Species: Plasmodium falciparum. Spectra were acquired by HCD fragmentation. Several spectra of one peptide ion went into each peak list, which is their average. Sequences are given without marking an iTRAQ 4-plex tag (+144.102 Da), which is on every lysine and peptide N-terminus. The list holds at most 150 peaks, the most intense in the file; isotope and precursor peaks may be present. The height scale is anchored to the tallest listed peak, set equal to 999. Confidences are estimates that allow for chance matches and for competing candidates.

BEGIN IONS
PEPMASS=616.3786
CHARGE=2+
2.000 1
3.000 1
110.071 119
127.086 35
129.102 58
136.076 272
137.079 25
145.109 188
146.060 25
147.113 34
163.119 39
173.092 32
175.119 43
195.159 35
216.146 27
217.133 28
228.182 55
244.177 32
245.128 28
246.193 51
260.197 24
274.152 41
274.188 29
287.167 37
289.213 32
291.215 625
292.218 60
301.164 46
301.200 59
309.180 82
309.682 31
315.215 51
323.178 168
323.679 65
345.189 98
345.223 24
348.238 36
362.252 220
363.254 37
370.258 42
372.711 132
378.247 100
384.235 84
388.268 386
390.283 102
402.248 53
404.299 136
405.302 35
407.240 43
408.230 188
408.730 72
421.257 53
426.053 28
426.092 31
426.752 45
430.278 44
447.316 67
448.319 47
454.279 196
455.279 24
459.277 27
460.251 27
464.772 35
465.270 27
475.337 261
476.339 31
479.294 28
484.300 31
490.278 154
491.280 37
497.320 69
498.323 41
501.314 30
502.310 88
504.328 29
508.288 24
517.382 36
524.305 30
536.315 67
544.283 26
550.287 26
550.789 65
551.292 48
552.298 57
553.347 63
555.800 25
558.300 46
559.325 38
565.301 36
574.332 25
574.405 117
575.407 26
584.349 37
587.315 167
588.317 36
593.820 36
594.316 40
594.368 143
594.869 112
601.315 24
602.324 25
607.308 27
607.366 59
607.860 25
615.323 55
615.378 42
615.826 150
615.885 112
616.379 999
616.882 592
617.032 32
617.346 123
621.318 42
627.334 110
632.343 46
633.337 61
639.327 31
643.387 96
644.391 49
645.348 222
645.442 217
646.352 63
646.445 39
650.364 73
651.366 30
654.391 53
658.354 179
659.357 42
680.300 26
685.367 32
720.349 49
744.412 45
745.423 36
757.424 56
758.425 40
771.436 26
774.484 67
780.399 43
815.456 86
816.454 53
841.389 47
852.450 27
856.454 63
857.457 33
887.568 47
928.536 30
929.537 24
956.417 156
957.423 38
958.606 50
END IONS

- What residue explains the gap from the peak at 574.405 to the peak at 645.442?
  The distance between the peaks is 71.037, which fits the residue mass of alanine (A), 71.037.

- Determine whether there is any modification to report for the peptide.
  No, none.

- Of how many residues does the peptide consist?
  A total of 9 residues.

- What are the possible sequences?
  EALEAVLAK, firm, 99%

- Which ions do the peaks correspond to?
  y1+ (291.215) | y2+ (362.252) | y3+ (475.337) | y4+ (574.405) | y5+ (645.442) | y6+ (774.484) | y7+ (887.568) | y8+ (958.606) | b1+ (274.152) | b2+ (345.189) | b4+ (587.315) | b5+ (658.354) | b6+ (757.424) | y1-NH3+ (274.188) | y2-NH3+ (345.223) | a3+ (430.278) | a4+ (559.325) | prec++ (616.379) | intact tag (145.109) | y1+ iso1 (292.218) | y2+ iso1 (363.254) | y3+ iso1 (476.339) | y4+ iso1 (575.407) | b4+ iso1 (588.317) | prec++ iso1 (616.882) | y5+ iso1 (646.445) | b5+ iso1 (659.357) | b6+ iso1 (758.425)

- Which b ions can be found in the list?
  b1, b2, b4, b5 and b6.